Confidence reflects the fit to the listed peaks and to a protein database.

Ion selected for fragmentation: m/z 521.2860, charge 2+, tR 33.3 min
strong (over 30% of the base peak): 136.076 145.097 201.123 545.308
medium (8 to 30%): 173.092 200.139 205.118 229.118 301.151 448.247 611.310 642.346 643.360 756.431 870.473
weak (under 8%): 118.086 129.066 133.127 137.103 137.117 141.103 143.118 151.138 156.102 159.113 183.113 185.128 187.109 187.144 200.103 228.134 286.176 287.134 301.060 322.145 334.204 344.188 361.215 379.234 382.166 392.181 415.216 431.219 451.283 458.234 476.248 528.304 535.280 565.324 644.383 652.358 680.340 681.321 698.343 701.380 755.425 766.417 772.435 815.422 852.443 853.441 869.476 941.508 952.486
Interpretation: TANLNLETR[Label:13C(6)15N(4)] (99%)
Precursor mass error: +8.1 ppm
Organism: Homo sapiens
Peak annotations:
* 145.10 = a2+
* 173.09 = b2+
* 185.13 = y1+
* 286.18 = y2+
* 287.13 = b3+
* 415.22 = y3+
* 528.30 = y4+
* 642.35 = y5+
* 755.43 = y6+
* 852.44 = y7-NH3+
* 869.48 = y7+

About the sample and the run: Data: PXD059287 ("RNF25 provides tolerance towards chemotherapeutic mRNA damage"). Species: Homo sapiens. Recorded for this sample: strain: HAP1; material: cells; dose: 5 µM; time: 4 hours; extract: diGly (ubiquitin remnant) peptide enrichment. Digestion protease: trypsin. Acquisition details: instrument Q Exactive Plus, fragmentation HCD.